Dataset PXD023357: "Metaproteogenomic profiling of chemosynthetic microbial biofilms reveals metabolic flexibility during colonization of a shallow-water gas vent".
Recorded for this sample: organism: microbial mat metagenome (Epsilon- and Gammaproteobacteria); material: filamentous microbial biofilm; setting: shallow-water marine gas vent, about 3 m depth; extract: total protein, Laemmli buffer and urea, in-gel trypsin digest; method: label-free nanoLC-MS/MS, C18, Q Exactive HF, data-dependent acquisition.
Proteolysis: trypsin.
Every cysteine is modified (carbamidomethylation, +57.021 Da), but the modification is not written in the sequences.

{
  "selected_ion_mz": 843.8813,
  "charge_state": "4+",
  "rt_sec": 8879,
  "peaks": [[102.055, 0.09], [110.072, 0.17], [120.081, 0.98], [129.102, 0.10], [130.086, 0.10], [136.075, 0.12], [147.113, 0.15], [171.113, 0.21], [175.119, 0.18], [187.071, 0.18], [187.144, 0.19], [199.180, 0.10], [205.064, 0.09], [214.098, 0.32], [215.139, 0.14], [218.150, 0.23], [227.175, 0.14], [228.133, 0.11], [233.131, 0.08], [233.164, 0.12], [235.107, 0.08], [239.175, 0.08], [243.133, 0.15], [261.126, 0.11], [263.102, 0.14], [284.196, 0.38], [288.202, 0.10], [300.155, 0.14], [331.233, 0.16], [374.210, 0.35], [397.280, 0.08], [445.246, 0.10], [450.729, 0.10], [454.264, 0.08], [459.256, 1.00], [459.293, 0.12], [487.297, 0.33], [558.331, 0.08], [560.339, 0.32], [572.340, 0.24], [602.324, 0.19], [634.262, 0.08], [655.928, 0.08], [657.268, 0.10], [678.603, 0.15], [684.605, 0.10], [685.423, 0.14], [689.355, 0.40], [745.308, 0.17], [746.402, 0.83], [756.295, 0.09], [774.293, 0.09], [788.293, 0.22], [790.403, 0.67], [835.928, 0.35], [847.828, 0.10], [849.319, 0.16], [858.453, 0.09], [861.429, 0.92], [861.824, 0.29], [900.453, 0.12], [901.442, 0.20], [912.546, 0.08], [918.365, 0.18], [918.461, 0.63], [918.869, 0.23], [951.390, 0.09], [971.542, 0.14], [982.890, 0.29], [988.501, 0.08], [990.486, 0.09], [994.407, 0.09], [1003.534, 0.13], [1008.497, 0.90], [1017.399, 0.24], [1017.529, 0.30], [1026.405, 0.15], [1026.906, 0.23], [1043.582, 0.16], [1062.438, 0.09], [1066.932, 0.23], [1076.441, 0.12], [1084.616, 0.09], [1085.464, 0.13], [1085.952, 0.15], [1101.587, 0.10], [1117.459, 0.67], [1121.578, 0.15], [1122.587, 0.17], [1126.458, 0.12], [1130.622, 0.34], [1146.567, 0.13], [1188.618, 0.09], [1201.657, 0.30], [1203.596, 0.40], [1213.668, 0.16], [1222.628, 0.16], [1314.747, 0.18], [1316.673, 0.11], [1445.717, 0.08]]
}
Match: M(+15.99)GNEYTHPDDFDHFIESVTLFN(+0.98)GETQLAK (prob. 95%)
Modified residues: oxidation on M1 and deamidation on N22
Calculated mass: 3371.4929 Da
Precursor mass error: +1.0 ppm
Intensity explained: 42%
Neutral mass: 3371.496 Da
Residues whose order the peaks leave open: M1-G2, N3-H7, P8-H13, G23-E24
Peaks accounted for: 102.055 = immonium E, 110.072 = immonium H, 120.081 = immonium F, 129.102 = y1-H2O, 130.086 = y1-NH3, 136.075 = immonium Y, 147.113 = y1, 205.064 = b2, 218.150 = y2, 331.233 = y3, 459.293 = y4, 560.339 = y5, 684.605 = b17(3+), 746.402 = y7, 788.293 = b13(2+), 849.319 = b7, 861.429 = y8, 861.824 = b14(2+), 918.365 = b15(2+), 918.869 = b15(2+) iso1, 982.890 = b16(2+), 990.486 = y9-H2O, 1008.497 = y9, 1017.399 = b17-H2O(2+), 1026.405 = b17(2+), 1026.906 = b17(2+) iso1, 1066.932 = b18-H2O(2+), 1117.459 = b19-H2O(2+), 1121.578 = y10, 1122.587 = y10 iso1, 1126.458 = b19(2+), 1222.628 = y11